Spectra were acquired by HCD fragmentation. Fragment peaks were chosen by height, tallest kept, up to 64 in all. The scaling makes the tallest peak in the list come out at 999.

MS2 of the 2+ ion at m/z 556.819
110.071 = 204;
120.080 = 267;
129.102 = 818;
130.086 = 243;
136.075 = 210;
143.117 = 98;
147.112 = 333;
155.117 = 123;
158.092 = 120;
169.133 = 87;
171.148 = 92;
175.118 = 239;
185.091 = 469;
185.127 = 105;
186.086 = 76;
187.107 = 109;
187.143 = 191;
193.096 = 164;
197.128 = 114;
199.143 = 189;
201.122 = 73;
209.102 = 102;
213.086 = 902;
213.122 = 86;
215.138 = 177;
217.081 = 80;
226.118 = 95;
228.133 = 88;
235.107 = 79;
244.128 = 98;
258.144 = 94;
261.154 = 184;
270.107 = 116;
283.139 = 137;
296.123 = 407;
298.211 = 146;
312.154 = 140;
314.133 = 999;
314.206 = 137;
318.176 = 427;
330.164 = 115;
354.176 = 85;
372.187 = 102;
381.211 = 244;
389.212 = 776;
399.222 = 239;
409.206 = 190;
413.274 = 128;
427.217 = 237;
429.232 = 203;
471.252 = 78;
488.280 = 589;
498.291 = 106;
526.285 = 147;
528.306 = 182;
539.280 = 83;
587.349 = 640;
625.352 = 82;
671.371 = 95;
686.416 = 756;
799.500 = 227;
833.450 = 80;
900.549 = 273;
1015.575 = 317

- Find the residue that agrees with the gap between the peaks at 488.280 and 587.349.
  That is a gap of 99.069, so it matches valine (V) (residue mass 99.068).

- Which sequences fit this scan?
  PDTIVVVAGNK
Chance of being right: 99%
Runners-up: none in contention

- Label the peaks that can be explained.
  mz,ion
129.102,y1-18
130.086,y1-17
147.112,y1
171.148,internal VV-28
185.091,a2
187.143,internal TI-28
197.128,internal TI-18
199.143,internal VV
213.086,b2
215.138,internal TI
217.081,internal DT
228.133,internal VAG
244.128,y2-17
261.154,y2
296.123,b3-18
298.211,internal VVV
312.154,internal DTI-18
314.133,b3
314.206,internal TIV
318.176,y3
330.164,internal DTI
372.187,y4-17
389.212,y4
399.222,a4
409.206,b4-18
413.274,internal TIVV
427.217,b4
429.232,internal DTIV
471.252,y5-17
488.280,y5
498.291,a5
526.285,b5
587.349,y6
625.352,b6
686.416,y7
799.500,y8
900.549,y9
1015.575,y10

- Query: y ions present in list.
  y1, y2, y3, y4, y5, y6, y7, y8, y9 and y10.

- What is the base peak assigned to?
  m/z: 314.133 | Ion: b3 | Description: the first 3 residues (PDT), charge 1+

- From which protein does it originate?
  Myosin-binding protein C, cardiac-type (MYBPC3, Q14896), residues 656 to 666.

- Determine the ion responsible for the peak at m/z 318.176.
  That's y3 at m/z 318.176, in other words the last 3 residues (GNK), charge 1+.